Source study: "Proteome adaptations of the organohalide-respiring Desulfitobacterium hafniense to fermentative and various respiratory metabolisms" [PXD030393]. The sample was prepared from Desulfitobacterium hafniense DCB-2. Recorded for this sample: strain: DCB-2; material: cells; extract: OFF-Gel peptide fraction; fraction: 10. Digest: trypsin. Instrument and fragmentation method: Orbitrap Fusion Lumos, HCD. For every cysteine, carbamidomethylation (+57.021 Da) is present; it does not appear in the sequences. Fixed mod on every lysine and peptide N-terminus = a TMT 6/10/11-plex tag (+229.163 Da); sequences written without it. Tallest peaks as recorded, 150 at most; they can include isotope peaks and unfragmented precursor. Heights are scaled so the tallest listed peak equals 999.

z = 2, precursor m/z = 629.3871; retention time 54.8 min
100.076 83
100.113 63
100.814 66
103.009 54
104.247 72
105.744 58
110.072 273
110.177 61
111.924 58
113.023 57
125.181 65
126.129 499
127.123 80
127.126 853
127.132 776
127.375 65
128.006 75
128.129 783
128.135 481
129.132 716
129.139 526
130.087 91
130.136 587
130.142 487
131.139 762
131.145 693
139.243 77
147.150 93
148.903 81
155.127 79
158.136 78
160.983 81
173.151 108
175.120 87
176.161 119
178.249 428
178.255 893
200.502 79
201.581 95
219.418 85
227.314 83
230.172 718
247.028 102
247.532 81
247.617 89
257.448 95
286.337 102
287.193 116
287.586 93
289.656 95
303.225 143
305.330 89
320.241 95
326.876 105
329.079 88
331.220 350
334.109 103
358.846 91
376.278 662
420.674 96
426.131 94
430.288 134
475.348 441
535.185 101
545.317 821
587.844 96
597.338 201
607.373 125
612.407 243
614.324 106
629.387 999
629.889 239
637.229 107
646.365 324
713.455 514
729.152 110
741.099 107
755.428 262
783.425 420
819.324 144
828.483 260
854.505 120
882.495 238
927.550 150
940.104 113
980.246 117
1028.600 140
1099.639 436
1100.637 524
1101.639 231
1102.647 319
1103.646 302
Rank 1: TVDTHVK (confidence 0.99)
Modified residues: only the fixed ones; Molecular formula: C50[13C]8H98N12[15N]2O16; Monoisotopic mass: 1256.7494 Da; Mass error: +8.1 ppm; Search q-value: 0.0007; Source protein: Stage 0 sporulation protein A homolog (Dhaf_3739, B8FRJ5); Organism: Desulfitobacterium hafniense; Neutral mass: 1256.760 Da
Assigned peaks: 376.278 is y1, 475.348 is y2, 612.407 is y3, 713.455 is y4, 828.483 is y5, 927.550 is y6, 331.220 is b1, 430.288 is b2, 545.317 is b3, 646.365 is b4, 783.425 is b5, 882.495 is b6, 303.225 is a1, 755.428 is a5, 854.505 is a6, 629.387 is precursor++, 110.072 is imm. H, 230.172 is whole tag, 126.129 is reporter, 127.123 is reporter, 127.126 is reporter, 127.132 is reporter, 128.129 is reporter, 128.135 is reporter, 129.132 is reporter, 129.139 is reporter, 130.136 is reporter, 130.142 is reporter, 131.139 is reporter, 131.145 is reporter, 629.889 is precursor++ 13C